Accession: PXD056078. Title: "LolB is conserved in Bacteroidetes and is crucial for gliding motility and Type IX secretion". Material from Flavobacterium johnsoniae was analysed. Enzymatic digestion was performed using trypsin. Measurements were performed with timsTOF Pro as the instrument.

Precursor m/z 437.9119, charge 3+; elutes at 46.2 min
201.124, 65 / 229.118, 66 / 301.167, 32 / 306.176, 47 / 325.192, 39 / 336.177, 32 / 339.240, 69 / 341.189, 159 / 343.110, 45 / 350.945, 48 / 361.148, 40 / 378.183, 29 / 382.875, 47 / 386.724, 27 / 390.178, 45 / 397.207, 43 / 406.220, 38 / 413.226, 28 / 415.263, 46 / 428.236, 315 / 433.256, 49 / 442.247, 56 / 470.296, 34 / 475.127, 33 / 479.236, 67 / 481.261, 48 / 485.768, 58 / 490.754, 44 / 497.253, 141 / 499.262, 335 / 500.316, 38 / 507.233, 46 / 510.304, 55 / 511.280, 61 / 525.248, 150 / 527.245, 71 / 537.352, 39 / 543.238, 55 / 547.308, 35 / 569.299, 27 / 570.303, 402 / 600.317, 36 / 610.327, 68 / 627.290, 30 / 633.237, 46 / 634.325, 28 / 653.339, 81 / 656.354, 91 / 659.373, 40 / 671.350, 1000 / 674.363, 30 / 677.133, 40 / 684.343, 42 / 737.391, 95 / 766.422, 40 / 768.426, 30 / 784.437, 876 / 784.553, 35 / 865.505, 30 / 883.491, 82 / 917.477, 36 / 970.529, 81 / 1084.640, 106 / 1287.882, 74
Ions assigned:
201.12  a2
229.12  b2
336.18  y6 2+
341.19  y2
433.26  y8-H2O 2+
442.25  y8 2+
481.26  y4-H2O
485.77  y9 2+
499.26  y4
570.30  y5
653.34  y6-H2O
671.35  y6
766.42  y7-H2O
784.44  y7
865.51  y8-H2O
883.49  y8
970.53  y9
Candidates:
  DLLSVLTAASH(cam)K | 70%
  DLLSVLTAASHK(cam) | 5%